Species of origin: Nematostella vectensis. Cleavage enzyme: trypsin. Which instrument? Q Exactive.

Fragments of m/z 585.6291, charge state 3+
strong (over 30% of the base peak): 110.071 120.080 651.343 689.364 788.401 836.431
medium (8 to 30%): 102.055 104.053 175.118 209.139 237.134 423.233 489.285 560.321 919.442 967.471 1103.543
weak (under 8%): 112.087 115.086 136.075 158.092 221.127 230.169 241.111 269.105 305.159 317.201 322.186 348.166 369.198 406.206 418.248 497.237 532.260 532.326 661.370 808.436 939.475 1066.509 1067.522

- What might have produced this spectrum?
  (tmt)-STAAEFMHVETFR - near certain

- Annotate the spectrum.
  imm E 102.055 | imm M 104.053 | imm H 110.071 | imm R-NH3 112.087 | imm F 120.080 | y1-NH3 158.092 | y1 175.118 | int. HV-CO 209.139 | intact tag 230.169 | int. HV 237.134 | int. MH-CO 241.111 | int. MH 269.105 | y2-NH3 305.159 | b1 317.201 | y2 322.186 | y3-NH3 406.206 | b2 418.248 | y3 423.233 | b3 489.285 | a4 532.326 | b4 560.321 | y5 651.343 | a5 661.370 | b5 689.364 | y6 788.401 | a6 808.436 | b6 836.431 | y7 919.442 | a7 939.475 | b7 967.471 | y8 1066.509

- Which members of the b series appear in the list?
  b1, b2, b3, b4, b5, b6 and b7.

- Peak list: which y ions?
  y1, y2, y3, y5, y6, y7 and y8.

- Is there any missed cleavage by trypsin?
  None were missed.

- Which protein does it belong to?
  Alpha-N-acetylglucosaminidase (NEMVEDRAFT_v1g89359, A7RQ06), residues 483 to 495.